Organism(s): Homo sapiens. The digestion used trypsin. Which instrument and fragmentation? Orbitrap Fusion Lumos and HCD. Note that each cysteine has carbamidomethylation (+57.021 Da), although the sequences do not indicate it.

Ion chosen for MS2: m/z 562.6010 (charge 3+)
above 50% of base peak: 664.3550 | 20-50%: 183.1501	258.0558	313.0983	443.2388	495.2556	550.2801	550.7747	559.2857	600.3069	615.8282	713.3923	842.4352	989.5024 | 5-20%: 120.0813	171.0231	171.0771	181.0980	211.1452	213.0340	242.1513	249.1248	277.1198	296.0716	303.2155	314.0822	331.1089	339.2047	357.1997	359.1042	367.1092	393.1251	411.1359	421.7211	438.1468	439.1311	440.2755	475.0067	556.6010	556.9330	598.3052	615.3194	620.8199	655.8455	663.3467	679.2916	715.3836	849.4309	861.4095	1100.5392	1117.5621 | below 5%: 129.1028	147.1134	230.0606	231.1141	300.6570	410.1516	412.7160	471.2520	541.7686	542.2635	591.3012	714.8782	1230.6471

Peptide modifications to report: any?
Yes, it has ammonia loss on N2.

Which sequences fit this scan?
CN(-nh3)TPLQFELCHRK 0.90

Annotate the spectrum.
147.1134 y1+ | 303.2155 y2+ | 440.2755 y3+ | 600.3069 y4+ | 300.6570 y4++ | 713.3923 y5+ | 357.1997 y5++ | 842.4352 y6+ | 421.7211 y6++ | 989.5024 y7+ | 495.2556 y7++ | 1117.5621 y8+ | 559.2857 y8++ | 1230.6471 y9+ | 615.8282 y9++ | 664.3550 y10++ | 443.2388 y10+++ | 714.8782 y11++ | 258.0558 b2+ | 359.1042 b3+ | 129.1028 y1-H2O+ | 412.7160 y6-H2O++ | 1100.5392 y8-NH3+ | 550.2801 y8-H2O++ | 550.7747 y8-NH3++ | 655.8455 y10-NH3++ | 438.1468 b4-H2O+ | 439.1311 b4-NH3+ | 679.2916 b6-H2O+ | 230.0606 a2+ | 331.1089 a3+ | 556.6010 prec-H2O+++ | 556.9330 prec-NH3+++ | 183.1501 PL-CO internal | 211.1452 PL internal | 242.1513 LQ internal | 249.1248 FE-CO internal | 277.1198 FE internal | 339.2047 PLQ internal | 615.3194 PLQFE internal | 120.0813 immonium F | 715.3836 y11++ M+1